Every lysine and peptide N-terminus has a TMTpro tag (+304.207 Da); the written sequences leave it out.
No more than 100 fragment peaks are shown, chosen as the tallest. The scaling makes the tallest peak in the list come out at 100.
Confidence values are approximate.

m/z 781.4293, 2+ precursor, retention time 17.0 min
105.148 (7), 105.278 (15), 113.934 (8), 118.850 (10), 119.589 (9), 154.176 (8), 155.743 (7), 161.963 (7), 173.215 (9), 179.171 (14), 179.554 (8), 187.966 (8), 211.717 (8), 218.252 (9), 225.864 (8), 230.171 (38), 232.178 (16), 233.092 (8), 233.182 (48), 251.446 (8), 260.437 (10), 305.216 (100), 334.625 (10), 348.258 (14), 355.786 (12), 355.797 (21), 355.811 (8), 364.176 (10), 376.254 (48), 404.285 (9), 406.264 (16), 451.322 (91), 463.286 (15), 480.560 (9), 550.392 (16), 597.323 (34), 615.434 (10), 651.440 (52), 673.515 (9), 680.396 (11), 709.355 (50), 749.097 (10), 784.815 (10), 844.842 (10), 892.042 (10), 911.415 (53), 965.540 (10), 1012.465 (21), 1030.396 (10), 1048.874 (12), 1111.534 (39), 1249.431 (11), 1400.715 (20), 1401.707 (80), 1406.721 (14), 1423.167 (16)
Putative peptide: ASMDSDTVK
ID confidence: very strong, 99%
Other contenders: none in contention
Formula: C53[13C]14H114N12[15N]4O23S
Monoisotopic mass: 1560.8315 Da
Precursor mass error: +8.1 ppm
Bond coverage: 6 of 8
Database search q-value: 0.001
Source protein: Predicted gene, 57848 (Tsc22d4, Q3U1U6)
Matched peaks: 451.322 = y_1 +K | 550.392 = y_2 +V | 651.440 = y_3 +T | 376.254 = b_1 +A | 463.286 = b_2 +S | 709.355 = b_4 +MD | 911.415 = b_6 +SD | 1012.465 = b_7 +T | 1111.534 = b_8 +V | 348.258 = a_1 | 305.216 = whole tag

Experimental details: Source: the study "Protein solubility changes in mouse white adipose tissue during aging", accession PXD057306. Sampled organism(s): Mus musculus. Experimental condition: run type: fraction series; material: white adipose tissue; fraction: basic pH reverse phase fraction 19. Protease: trypsin. Instrument = Q Exactive HF; fragmentation = HCD.